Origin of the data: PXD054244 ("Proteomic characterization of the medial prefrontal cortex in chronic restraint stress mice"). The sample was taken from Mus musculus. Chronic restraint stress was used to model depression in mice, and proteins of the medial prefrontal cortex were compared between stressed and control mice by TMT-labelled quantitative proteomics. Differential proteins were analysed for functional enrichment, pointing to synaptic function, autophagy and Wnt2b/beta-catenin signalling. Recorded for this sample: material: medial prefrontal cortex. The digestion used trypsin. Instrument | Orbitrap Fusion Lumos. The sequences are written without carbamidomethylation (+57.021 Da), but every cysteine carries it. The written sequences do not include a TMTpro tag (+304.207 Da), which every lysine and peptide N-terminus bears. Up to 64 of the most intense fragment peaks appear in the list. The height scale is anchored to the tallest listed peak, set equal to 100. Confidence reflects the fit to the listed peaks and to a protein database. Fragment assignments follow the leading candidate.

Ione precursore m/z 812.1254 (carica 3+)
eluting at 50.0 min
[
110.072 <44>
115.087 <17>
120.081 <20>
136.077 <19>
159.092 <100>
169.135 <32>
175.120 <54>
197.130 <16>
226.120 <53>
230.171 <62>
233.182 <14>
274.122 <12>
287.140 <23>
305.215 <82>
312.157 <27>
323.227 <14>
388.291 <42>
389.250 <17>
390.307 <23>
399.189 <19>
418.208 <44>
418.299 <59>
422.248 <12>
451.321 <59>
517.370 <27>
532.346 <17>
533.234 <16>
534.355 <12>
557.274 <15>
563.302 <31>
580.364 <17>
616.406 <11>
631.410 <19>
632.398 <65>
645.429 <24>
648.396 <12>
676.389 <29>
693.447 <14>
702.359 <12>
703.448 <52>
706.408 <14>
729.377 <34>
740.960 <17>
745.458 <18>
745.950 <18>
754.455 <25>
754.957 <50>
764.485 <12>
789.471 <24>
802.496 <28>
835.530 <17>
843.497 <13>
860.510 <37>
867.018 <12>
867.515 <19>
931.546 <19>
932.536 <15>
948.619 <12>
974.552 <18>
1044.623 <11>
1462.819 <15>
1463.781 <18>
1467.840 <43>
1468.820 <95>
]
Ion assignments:
159.092	immonium W
305.215	cleaved tag
632.398	b3
418.299	b1
802.496	b5
312.157	int. PVD
517.370	b2
754.455	b9^2
390.307	a1
867.515	b11^2 iso1
399.189	int. PVDS
631.410	int. TKP
974.552	b7
745.950	b9-17^2
745.458	b9-18^2
706.408	int. GDTK
702.359	y6
867.018	b11^2
Candidate peptides:
1. LVDAVGDTKPQPVDSWV | 0.90
Modifications: only the fixed ones
Molecular formula: C98[13C]14H178N22[15N]4O33
Calculated mass: 2433.3401 Da
Precursor error: +5.9 ppm
Matched intensity: 32%
Protein: Splicing regulator ARVCF (Arvcf, P98203)
Position in protein: 946-962
Precursor neutral mass: 2433.354 Da
Residues the ladder does not order: A4-V5, G6-D7, T8-K9, P10-Q11, P12-V17
Probable second peptide in the scan: EEILAALEK, 2+, precursor 812.50. Ions: y1 451.321, b2 563.302, y2 580.364, b3 676.389, y3 693.447, y4 764.485, b4 789.471, y5 835.530, b5 860.510, b6 931.546